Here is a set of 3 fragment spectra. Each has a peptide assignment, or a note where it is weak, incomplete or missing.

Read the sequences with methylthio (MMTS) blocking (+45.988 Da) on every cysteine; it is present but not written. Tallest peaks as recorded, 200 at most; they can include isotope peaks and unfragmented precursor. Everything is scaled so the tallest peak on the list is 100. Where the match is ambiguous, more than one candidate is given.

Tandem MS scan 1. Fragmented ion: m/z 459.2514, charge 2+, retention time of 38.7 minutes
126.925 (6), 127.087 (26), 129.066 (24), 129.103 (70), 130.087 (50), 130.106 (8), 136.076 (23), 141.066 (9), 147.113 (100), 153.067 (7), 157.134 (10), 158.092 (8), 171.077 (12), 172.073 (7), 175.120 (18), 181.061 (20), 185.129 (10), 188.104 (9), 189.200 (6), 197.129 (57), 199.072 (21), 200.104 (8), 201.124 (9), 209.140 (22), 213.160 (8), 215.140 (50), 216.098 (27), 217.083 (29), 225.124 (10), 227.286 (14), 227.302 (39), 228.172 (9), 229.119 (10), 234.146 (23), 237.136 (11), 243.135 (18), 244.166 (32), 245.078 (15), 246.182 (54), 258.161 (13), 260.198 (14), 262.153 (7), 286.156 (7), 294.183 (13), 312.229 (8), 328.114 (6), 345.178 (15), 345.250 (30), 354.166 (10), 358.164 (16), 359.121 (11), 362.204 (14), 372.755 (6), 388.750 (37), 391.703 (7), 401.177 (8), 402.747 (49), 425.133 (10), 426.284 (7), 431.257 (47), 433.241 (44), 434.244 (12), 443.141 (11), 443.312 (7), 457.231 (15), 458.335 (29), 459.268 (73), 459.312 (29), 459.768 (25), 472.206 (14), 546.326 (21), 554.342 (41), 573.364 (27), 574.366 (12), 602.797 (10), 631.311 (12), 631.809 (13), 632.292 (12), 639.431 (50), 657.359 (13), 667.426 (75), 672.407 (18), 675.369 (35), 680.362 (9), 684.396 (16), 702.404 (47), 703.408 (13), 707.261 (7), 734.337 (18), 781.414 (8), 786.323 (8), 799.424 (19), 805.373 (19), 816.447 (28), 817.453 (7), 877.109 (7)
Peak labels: none made
Peptide candidates: unidentified
Precursor neutral mass: 916.488 Da

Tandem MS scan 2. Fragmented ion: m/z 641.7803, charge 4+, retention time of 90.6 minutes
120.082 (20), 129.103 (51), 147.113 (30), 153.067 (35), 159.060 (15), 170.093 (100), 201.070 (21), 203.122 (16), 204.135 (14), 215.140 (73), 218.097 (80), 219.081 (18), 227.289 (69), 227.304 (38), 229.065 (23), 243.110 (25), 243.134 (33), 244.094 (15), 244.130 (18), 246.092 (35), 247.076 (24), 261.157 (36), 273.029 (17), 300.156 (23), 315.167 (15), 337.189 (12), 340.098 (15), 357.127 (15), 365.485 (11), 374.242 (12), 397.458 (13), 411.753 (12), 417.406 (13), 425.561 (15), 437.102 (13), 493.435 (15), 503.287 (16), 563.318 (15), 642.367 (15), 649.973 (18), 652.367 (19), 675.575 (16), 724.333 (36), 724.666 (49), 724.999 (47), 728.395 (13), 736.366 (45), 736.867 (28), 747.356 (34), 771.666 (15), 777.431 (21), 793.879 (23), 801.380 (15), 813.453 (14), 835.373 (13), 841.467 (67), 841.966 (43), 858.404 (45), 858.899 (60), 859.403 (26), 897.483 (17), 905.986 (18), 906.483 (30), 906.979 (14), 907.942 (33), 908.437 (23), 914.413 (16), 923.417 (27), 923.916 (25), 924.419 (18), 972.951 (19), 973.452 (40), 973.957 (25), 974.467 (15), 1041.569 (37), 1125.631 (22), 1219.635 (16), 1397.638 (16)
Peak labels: none made
Peptide candidates: unidentified
Precursor neutral mass: 2563.092 Da

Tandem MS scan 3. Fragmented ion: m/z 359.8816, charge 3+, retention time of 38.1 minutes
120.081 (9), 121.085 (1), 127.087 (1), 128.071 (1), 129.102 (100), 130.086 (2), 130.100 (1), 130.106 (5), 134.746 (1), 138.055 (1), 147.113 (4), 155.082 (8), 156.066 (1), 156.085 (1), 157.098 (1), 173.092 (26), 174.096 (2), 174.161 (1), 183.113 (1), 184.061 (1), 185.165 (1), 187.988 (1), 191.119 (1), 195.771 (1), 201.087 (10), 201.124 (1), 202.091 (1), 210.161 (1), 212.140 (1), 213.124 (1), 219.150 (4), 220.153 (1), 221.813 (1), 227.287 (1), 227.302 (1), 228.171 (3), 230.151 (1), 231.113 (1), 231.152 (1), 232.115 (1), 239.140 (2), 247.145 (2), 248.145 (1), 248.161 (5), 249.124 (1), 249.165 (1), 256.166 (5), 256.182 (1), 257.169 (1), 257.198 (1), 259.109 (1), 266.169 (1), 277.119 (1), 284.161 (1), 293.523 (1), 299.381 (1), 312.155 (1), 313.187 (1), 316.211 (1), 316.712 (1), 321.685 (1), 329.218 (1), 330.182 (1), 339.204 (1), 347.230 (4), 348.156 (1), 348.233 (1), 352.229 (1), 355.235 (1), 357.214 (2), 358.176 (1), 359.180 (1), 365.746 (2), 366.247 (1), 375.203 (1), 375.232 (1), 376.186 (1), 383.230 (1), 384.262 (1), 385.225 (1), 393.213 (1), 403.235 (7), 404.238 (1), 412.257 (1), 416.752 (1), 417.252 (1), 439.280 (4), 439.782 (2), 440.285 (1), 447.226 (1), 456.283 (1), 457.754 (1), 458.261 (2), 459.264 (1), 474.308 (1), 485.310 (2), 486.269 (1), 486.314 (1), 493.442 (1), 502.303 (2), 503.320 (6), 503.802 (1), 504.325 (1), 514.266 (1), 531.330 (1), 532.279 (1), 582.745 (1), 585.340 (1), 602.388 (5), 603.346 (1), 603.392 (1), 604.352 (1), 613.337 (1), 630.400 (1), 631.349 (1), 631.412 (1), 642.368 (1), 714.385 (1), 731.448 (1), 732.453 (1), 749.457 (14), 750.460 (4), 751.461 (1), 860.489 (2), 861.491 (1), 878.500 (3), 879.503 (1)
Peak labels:
147.113: y1
183.113: y3^2
357.214: b3
485.310: b4
860.489: b7
129.102: y1-H2O
130.086: y1-NH3
416.752: y7-NH3^2
339.204: b3-H2O
457.754: b8-NH3^2
201.124: a2
329.218: a3
120.081: immonium F
121.085: immonium F M+1
130.106: y1-H2O M+1
417.252: y7-NH3^2 M+1
486.314: b4 M+1
861.491: b7 M+1
Peptide candidates:
* DIKKLDFAK (prob. 75%)
Precursor neutral mass: 1076.623 Da

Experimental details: The sample was prepared from Arabidopsis thaliana. Conditions of this sample: strain: Col-0; material: seedlings, 7-day-old; extract: streptavidin pull-down of biotinylated proteins, on-bead trypsin digest. Protein cleavage by trypsin. For these measurements the instrument was Orbitrap Exploris 480 and fragmentation was done by HCD.